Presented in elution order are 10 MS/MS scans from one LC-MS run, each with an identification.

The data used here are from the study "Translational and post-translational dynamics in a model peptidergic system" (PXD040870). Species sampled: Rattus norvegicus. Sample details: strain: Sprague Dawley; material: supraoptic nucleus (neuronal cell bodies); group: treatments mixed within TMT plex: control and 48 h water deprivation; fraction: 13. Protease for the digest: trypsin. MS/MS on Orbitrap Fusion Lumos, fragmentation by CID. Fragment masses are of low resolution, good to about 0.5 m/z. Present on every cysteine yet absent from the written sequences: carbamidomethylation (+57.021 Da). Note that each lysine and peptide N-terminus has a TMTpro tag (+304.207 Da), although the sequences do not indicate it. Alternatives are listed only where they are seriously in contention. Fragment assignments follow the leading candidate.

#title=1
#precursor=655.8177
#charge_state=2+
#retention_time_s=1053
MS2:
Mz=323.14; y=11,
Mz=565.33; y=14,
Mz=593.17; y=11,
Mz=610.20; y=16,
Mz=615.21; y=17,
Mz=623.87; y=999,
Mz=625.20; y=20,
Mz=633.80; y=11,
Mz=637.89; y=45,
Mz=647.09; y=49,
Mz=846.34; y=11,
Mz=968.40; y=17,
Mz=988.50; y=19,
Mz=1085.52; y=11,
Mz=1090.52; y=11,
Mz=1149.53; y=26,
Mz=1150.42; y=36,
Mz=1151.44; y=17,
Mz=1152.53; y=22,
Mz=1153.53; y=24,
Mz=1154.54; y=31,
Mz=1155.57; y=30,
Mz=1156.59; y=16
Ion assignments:
968.40 → b_6
Shortlist:
  CQGGM[Oxidation]NPAR - 90%
Chemical formula: C45[13C]7H88N16[15N]2O17S2 | Explained intensity: 1%

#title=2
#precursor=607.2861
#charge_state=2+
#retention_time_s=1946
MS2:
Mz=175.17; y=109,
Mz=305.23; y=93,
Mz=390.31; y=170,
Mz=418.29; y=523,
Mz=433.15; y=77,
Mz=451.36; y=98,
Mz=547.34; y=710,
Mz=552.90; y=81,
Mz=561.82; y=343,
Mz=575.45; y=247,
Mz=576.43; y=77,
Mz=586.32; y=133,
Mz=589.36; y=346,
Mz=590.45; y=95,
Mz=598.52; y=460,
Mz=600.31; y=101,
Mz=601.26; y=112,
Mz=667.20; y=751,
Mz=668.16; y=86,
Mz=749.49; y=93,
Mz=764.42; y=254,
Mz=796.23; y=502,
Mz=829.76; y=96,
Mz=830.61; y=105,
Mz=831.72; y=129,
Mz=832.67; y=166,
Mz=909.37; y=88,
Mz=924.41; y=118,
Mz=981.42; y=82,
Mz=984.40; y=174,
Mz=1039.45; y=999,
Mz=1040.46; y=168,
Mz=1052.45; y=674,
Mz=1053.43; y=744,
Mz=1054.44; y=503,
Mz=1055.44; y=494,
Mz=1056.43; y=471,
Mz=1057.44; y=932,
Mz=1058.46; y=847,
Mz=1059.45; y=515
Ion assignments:
175.17 → y_1 +R
667.20 → y_5
796.23 → y_6 +E
418.29 → b_1 +I
547.34 → b_2 +E
764.42 → b_4 +GC
924.41 → b_5 +C
1039.45 → b_6 +D
433.15 → y_3-NH3
586.32 → b_3-H2O
390.31 → a_1
598.52 → precursor-H2O++
668.16 → y_5 isotope
1040.46 → b_6 isotope
Shortlist:
  IEGCCDR - 99%
Chemical formula: C41[13C]7H81N13[15N]2O17S2 | Explained intensity: 40%

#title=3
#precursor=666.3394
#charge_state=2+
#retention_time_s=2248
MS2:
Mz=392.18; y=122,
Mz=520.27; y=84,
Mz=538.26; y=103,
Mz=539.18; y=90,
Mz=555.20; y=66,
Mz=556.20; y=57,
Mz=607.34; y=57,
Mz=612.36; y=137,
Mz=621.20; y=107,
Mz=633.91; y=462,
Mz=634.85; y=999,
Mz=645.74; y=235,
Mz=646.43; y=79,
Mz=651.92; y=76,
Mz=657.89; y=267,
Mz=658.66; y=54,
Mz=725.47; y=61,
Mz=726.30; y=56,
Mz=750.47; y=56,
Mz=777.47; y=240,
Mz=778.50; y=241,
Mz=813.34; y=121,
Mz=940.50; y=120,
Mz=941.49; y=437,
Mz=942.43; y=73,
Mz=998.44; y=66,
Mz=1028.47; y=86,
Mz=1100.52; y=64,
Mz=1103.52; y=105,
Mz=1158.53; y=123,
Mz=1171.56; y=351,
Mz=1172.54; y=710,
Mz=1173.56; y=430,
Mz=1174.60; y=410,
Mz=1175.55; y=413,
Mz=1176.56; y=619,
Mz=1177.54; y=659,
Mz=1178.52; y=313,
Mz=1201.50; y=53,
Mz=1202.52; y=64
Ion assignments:
555.20 → y_4
725.47 → y_6 +GI
520.27 → b_2 +SQ
607.34 → b_3 +S
777.47 → b_5 +GI
538.26 → y_4-NH3
646.43 → b_4-H2O
392.18 → y_3 or b_1
940.50 → b_6 or y_8
Shortlist:
  SQSGIYGCR - 90%
Chemical formula: C49[13C]7H91N15[15N]2O18S | Explained intensity: 11%

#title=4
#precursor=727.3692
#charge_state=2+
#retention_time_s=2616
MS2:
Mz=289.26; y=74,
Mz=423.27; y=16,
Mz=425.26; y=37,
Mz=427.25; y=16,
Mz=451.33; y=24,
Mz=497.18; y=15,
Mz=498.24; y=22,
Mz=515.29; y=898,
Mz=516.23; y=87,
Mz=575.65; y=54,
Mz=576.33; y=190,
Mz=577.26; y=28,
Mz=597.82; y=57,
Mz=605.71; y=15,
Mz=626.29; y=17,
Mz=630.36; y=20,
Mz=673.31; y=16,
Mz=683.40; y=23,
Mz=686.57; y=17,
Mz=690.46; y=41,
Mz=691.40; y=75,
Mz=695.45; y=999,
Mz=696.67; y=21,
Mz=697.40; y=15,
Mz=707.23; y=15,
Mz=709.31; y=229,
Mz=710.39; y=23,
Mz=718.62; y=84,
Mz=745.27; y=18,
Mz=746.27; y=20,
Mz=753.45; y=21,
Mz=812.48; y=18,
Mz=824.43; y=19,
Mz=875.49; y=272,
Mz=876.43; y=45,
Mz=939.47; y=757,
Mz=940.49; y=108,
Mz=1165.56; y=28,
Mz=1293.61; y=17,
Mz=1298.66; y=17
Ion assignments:
289.26 → y_2 +NR
515.29 → y_4 +PE
753.45 → b_4
824.43 → b_5 +A
939.47 → b_6 +D
1165.56 → b_8 +PE
498.24 → y_4-NH3
683.40 → y_6-H2O
718.62 → precursor-H2O++
516.23 → y_4 isotope
940.49 → b_6 isotope
Shortlist:
  SM[Oxidation]TLADPENR - 90%
Chemical formula: C53[13C]7H101N15[15N]2O22S | Explained intensity: 47%

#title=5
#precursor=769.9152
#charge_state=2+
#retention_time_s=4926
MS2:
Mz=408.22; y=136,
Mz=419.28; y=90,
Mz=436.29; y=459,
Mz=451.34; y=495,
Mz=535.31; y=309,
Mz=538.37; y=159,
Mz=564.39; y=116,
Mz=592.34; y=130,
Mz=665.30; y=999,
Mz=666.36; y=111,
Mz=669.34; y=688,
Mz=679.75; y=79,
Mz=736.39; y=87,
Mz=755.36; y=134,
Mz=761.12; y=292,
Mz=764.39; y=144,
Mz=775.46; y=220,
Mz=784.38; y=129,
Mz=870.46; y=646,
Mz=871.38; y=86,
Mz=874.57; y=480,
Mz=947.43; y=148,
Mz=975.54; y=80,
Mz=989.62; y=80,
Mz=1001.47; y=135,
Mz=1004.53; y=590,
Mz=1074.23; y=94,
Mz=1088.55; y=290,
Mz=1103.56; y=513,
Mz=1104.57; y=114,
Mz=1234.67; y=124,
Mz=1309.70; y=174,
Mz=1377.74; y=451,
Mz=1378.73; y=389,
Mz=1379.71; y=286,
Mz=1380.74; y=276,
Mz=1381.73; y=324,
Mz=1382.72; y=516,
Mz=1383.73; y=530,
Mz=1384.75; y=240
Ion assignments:
451.34 → y_1 +K
538.37 → y_2 +S
669.34 → y_3 +M
784.38 → y_4 +D
947.43 → y_5 +Y
1004.53 → y_6 +G
1103.56 → y_7 +V
436.29 → b_1 +M
535.31 → b_2 +V
592.34 → b_3 +G
755.36 → b_4 +Y
870.46 → b_5 +D
1001.47 → b_6 +M
1088.55 → b_7 +S
408.22 → a_1
564.39 → a_3
761.12 → precursor-H2O++
871.38 → b_5 isotope
1104.57 → y_7 isotope
Shortlist:
  MVGYDMSK - 99%
Chemical formula: C55[13C]14H113N11[15N]4O19S2 | Explained intensity: 49%

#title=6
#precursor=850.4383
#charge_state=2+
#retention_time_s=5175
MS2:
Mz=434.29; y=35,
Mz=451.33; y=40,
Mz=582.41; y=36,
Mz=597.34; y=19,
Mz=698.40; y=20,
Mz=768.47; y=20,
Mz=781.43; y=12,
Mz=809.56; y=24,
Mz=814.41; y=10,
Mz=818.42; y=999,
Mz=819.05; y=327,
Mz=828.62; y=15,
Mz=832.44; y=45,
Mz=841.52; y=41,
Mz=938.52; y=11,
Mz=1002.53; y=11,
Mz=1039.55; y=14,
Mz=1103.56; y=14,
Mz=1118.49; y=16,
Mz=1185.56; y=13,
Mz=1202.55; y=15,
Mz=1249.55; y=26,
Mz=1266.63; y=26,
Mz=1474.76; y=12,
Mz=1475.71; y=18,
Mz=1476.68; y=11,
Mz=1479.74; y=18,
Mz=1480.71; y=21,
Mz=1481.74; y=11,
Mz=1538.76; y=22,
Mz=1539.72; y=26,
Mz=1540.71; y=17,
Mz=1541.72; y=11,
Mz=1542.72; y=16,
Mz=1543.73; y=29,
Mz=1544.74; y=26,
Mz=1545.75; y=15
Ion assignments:
451.33 → y_1 +K
582.41 → y_2 +M
768.47 → y_3 +W
1266.63 → y_7
597.34 → b_2 +EY
698.40 → b_3 +T
1118.49 → b_6 +M[Oxidation]SW
1249.55 → b_7 +M
841.52 → precursor-H2O++
Shortlist:
  EYTM[Oxidation]SWMK - 90%
Chemical formula: C64[13C]14H120N12[15N]4O21S2 | Explained intensity: 12%

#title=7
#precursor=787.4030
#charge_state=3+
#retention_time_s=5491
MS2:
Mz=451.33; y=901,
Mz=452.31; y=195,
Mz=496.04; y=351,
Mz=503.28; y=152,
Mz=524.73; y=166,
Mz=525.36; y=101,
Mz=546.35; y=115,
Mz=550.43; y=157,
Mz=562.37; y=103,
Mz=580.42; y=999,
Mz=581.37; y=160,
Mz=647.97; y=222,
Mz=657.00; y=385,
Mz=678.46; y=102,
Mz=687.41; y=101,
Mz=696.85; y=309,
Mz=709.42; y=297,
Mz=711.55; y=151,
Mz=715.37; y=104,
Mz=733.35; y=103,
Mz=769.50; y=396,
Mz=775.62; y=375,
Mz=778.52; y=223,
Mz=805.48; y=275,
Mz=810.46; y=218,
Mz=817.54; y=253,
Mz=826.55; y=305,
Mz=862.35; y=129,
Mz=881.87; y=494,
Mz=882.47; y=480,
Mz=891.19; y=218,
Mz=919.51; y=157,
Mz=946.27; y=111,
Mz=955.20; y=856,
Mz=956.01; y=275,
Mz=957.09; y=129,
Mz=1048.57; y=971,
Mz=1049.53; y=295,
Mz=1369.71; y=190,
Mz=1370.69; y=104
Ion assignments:
451.33 → y_1 +K
580.42 → y_2 +E
709.42 → y_3 +E
810.46 → y_4 +T
657.00 → y_8++
778.52 → y_10++ +NE
546.35 → b_2 +QL
805.48 → b_4 +CV
919.51 → b_5 +N
1048.57 → b_6 +E
711.55 → b_9++ +PFE
775.62 → b_10++ +E
826.55 → b_11++ +T
891.19 → b_12++ +E
562.37 → y_2-H2O
647.97 → y_8-H2O++
769.50 → y_10-H2O++
817.54 → b_11-H2O++
881.87 → b_12-H2O++
678.46 → a_3
452.31 → y_1 isotope
581.37 → y_2 isotope
1049.53 → b_6 isotope
Shortlist:
  QLCVNEPFEETEEK - 99%
Chemical formula: C90[13C]14H164N20[15N]4O35S | Explained intensity: 67%

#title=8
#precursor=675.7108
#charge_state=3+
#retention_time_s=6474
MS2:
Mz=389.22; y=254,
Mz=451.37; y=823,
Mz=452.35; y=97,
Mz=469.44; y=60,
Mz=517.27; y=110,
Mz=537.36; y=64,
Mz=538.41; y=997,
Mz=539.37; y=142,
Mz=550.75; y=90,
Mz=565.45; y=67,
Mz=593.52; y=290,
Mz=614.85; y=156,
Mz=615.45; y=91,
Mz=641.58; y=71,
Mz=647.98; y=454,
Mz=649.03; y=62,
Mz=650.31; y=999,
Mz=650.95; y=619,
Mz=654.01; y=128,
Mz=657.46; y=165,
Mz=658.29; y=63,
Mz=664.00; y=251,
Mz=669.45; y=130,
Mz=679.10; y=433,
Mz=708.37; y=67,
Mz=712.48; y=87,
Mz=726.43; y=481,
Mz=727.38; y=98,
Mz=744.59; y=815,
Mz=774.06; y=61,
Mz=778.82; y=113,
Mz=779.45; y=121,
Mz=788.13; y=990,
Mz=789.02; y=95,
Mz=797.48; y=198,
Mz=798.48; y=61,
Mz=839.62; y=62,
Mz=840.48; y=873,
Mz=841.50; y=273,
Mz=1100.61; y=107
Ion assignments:
451.37 → y_1 +K
538.41 → y_2 +S
669.45 → y_3 +M
726.43 → y_4 +G
797.48 → y_5 +A
593.52 → y_8++ +PYQ
657.46 → y_9++ +Q
565.45 → b_2 +LF
712.48 → b_3 +F
840.48 → b_4 +Q
469.44 → b_5++ +P
1100.61 → b_6 +Y
550.75 → b_6++
614.85 → b_7++ +Q
650.31 → b_8++ +A
679.10 → b_9++ +G
744.59 → b_10++ +M
788.13 → b_11++ +S
708.37 → y_4-H2O
641.58 → b_8-H2O++
537.36 → a_2
452.35 → y_1 isotope
539.37 → y_2 isotope
727.38 → y_4 isotope
798.48 → y_5 isotope
841.50 → b_4 isotope
Shortlist:
  LFFQPYQAGMSK - 99%
Chemical formula: C83[13C]14H147N17[15N]4O23S | Explained intensity: 78%

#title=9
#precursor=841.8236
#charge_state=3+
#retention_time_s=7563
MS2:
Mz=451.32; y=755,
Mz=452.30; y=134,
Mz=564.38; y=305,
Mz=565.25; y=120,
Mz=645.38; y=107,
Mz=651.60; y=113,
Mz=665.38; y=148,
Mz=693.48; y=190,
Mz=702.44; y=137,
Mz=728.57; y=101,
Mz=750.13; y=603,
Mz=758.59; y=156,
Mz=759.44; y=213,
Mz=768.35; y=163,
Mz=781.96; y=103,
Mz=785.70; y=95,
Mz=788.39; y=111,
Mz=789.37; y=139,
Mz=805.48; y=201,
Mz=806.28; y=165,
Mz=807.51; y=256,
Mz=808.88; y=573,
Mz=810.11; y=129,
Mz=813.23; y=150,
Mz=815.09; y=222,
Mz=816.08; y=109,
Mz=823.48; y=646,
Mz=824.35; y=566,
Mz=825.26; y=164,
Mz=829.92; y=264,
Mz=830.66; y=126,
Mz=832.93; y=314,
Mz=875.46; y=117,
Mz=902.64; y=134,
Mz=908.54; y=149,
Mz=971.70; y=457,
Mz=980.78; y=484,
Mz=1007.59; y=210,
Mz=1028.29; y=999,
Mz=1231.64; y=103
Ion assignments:
451.32 → y_1 +K
564.38 → y_2 +I
665.38 → y_3 +T
908.54 → y_5 +DQ
1007.59 → y_6 +V
1231.64 → b_9
808.88 → b_13++
980.78 → b_16++ +DQT
693.48 → b_11-H2O++
750.13 → b_12-H2O++
971.70 → b_16-H2O++
1028.29 → b_17-H2O++
702.44 → b_11++ or a_4
452.30 → y_1 isotope
565.25 → y_2 isotope
Shortlist:
  TVPQDSSVIATLVDQTIK - 90%
Chemical formula: C99[13C]14H193N23[15N]4O36 | Explained intensity: 52%

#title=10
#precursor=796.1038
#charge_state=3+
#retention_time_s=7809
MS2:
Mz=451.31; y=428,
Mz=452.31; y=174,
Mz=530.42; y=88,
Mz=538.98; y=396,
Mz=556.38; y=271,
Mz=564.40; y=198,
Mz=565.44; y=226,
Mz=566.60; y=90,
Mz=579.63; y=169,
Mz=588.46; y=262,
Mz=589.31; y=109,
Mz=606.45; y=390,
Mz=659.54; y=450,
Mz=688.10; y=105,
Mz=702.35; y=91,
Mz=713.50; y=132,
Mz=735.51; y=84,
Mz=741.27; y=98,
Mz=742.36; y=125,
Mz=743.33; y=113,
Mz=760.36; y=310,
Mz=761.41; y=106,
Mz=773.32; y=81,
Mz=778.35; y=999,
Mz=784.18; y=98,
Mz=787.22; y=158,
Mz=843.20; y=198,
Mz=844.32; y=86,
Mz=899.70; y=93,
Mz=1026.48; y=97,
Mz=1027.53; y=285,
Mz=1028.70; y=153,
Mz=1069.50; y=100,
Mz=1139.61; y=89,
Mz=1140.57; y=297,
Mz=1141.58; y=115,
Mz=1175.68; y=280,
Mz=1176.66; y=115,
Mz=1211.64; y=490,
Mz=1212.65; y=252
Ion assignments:
702.35 → y_6
773.32 → y_7 +A
1211.64 → y_11
606.45 → y_11++
741.27 → y_14++ +NGV
1175.68 → b_8
843.20 → b_13++
899.70 → b_14++ +L
1176.66 → b_8 isotope
1212.65 → y_11 isotope
Shortlist:
  ISWLTNGVPVEIALDDPSR - 90%
Chemical formula: C101[13C]7H173N25[15N]2O33 | Explained intensity: 25%